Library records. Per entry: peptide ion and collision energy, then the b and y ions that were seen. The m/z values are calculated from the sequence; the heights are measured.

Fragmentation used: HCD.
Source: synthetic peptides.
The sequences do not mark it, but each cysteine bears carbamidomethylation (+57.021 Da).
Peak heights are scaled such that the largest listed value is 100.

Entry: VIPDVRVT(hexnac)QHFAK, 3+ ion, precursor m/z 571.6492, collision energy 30
Mz:750.894 rel_int:100 label:y11++;
Mz:644.854 rel_int:42 label:y9++;
Mz:213.160 rel_int:25 label:b2;
Mz:365.218 rel_int:6 label:y3;
Mz:218.150 rel_int:4 label:y2;
Mz:147.113 rel_int:3 label:y1;
Mz:702.367 rel_int:3 label:y10++;
Mz:502.277 rel_int:2 label:y4;
Mz:807.436 rel_int:1 label:y12++